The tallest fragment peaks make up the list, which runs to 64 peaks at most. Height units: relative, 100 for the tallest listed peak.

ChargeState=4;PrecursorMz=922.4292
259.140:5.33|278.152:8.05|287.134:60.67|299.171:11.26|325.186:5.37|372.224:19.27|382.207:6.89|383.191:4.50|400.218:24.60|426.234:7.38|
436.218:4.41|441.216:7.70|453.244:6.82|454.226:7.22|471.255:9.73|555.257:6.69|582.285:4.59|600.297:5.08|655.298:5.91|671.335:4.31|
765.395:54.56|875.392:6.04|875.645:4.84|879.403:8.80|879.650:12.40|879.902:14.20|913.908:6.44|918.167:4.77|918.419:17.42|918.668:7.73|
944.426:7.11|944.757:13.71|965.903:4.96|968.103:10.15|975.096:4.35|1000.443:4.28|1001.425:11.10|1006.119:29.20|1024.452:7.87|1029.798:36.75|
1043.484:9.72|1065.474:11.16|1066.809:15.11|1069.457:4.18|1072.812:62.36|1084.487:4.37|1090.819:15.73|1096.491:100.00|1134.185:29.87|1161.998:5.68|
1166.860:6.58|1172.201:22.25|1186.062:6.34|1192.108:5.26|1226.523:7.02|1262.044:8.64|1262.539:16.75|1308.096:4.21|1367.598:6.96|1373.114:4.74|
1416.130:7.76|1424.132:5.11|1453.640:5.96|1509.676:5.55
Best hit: TANLAEANASEEDKIKAMMSQSGHEYDPINYMK, almost certain
Modified residues: none; Formula: C155H244N42O56S3; Monoisotopic mass: 3685.6698 Da; Mass error: +4.8 ppm; Share of listed intensity explained: 82%; Bond coverage: 20 of 32; Protein match: E3 ubiquitin-protein ligase RBBP6 (RBBP6, Q7Z6E9); Protein positions: 117-149; Organism: Homo sapiens; Stretches of unproven order: T1-A2, S10-E11, E12-D13, K14-I15, M18-Q21, S22-G23, H24-E25, Y26-D27, P28-I29, M32-K33
Explained peaks:
259.140:5.33 "a3"|278.152:8.05 "y2"|287.134:60.67 "b3"|299.171:11.26 "internal ANL"|325.186:5.37 "internal PIN"|372.224:19.27 "a4"|382.207:6.89 "b4-H2O"|383.191:4.50 "b4-NH3"|400.218:24.60 "b4"|426.234:7.38 "?"|
436.218:4.41 "?"|441.216:7.70 "y3"|453.244:6.82 "b5-H2O"|454.226:7.22 "b5-NH3"|471.255:9.73 "b5"|555.257:6.69 "y4"|582.285:4.59 "b6-H2O"|600.297:5.08 "b6"|655.298:5.91 "y10^2+"|671.335:4.31 "b7"|
765.395:54.56 "y6"|875.392:6.04 "?"|875.645:4.84 "?"|879.403:8.80 "y31^4+"|879.650:12.40 "y31^4+ iso1"|879.902:14.20 "y31^4+ iso2"|913.908:6.44 "?"|918.167:4.77 "prec-NH3^4+"|918.419:17.42 "prec-NH3^4+ iso1"|918.668:7.73 "prec-NH3^4+ iso2"|
944.426:7.11 "y24^3+"|944.757:13.71 "y24^3+ iso1"|965.903:4.96 "y16^2+"|968.103:10.15 "y25^3+"|975.096:4.35 "?"|1000.443:4.28 "?"|1001.425:11.10 "y17^2+"|1006.119:29.20 "y26^3+"|1024.452:7.87 "?"|1029.798:36.75 "y27^3+"|
1043.484:9.72 "y8"|1065.474:11.16 "y18^2+"|1066.809:15.11 "?"|1069.457:4.18 "?"|1072.812:62.36 "y28^3+"|1084.487:4.37 "?"|1090.819:15.73 "?"|1096.491:100.00 "y29^3+"|1134.185:29.87 "y30^3+"|1161.998:5.68 "?"|
1166.860:6.58 "?"|1172.201:22.25 "y31^3+"|1186.062:6.34 "y20^2+"|1192.108:5.26 "?"|1226.523:7.02 "?"|1262.044:8.64 "?"|1262.539:16.75 "?"|1308.096:4.21 "y22^2+"|1367.598:6.96 "?"|1373.114:4.74 "?"|
1416.130:7.76 "y24^2+"|1424.132:5.11 "?"|1453.640:5.96 "y12"|1509.676:5.55 "?"

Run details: Organism(s): Homo sapiens. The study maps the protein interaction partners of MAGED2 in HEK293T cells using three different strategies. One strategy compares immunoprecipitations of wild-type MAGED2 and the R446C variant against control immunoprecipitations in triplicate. Experimental condition: strain: HEK293T; material: cells. Peptides were produced with trypsin as the protease. Note that fragmentation was by HCD.